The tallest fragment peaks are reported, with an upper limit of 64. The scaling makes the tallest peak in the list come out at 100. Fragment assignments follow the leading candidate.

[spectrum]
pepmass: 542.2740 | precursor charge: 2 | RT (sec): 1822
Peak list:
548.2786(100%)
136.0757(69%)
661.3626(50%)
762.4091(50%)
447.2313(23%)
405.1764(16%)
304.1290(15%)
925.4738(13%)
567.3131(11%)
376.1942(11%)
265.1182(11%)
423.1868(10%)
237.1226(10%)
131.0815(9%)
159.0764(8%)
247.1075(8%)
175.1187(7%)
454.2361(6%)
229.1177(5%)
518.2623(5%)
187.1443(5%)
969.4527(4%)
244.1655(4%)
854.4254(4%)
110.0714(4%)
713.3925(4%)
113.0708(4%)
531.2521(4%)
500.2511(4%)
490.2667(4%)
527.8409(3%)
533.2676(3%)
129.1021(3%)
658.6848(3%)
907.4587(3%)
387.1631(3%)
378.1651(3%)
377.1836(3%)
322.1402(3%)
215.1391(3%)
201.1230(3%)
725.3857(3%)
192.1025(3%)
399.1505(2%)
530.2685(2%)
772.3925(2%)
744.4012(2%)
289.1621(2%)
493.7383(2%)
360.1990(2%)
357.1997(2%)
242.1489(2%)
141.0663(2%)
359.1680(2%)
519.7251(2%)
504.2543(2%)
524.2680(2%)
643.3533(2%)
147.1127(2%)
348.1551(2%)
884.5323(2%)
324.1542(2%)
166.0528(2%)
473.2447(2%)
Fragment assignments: y1 175.1187; y2 289.1621; y3 376.1942; y4 447.2313; y5 548.2786; y6 661.3626; y7 762.4091; y8 925.4738; b2 159.0764; b3 322.1402; b4 423.1868; y3-NH3 359.1680; y5-H2O 530.2685; y5-NH3 531.2521; y6-H2O 643.3533; y7-H2O 744.4012; y8-H2O 907.4587; y8-H2O(2+) 454.2361; b2-H2O 141.0663; b3-H2O 304.1290; b4-H2O 405.1764; b5-H2O 518.2623; a2 131.0815; prec-H2O(2+) 533.2676; internal-TI-CO 187.1443; internal-TI 215.1391; internal-TY-CO 237.1226; internal-TY-H2O 247.1075; internal-TY 265.1182; imm Y 136.0757
Suggested sequence: GTYTITASNR
Confidence: 99%
Molecular formula: C45H74N14O17; Calculated monoisotopic mass: 1082.5356 Da; Precursor mass error: -2.0 ppm; Explained intensity: 81%; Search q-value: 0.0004; Measured neutral mass: 1082.533 Da

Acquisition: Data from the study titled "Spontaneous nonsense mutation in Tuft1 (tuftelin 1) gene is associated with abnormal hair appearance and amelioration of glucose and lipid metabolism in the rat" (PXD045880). Biological source: Rattus norvegicus. The study asks how a spontaneous nonsense mutation in the Tuft1 gene, found in the BXH6 recombinant inbred rat strain, affects glucose and lipid metabolism. Liver proteomes of four wild-type and four Tuft1 mutant BXH6 rats were compared by label-free DDA proteomics. Conditions of this sample: strain: BXH6 recombinant inbred; material: liver; genotype: Tuft1 nonsense mutant. For digestion, trypsin was used. Instrument: Orbitrap Exploris 480 (fragmentation by HCD).